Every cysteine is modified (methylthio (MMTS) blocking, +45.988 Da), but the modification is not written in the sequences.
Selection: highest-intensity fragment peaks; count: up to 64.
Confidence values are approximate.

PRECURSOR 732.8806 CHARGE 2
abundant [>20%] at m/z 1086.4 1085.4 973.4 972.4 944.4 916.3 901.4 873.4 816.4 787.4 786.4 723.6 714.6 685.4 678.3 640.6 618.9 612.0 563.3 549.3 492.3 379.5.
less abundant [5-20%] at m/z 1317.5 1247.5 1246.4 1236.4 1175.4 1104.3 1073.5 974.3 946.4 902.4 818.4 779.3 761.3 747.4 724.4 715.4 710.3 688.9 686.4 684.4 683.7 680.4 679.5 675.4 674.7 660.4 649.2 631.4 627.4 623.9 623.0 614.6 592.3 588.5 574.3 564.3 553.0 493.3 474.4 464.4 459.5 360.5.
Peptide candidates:
  VEYEAGPGIGFVAR [0.99]
Elemental formula: C67H101N17O20; Precursor error: +3.9 ppm; Share of listed intensity explained: 31%; Bonds covered: 8 of 13; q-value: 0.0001; Taxon: Bemisia tabaci; Precursor neutral mass: 1463.747 Da; Residues the ladder does not order: V1-E2, G8-I9, F11-R14
Peak annotations: 723.6: p-H2O 2+; 873.4: y9; 492.3: y4; 816.4: y8; 549.3: y5; 618.9: y12 2+; 944.4: y10; 916.3: b9; 493.3: y4 isotope; 649.2: b6; 592.3: b5; 360.5: y7 2+; 574.3: b5-H2O; 631.4: b6-H2O; 1073.5: y11

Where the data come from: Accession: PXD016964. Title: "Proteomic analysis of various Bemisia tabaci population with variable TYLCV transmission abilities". The sample under study is from Bemisia tabaci. Sample details: material: whole adult insects; medium: cotton seedlings. Digested with trypsin. Spectra were acquired on LTQ Orbitrap Velos. Fragments were measured at unit resolution, so match them within 0.5 m/z.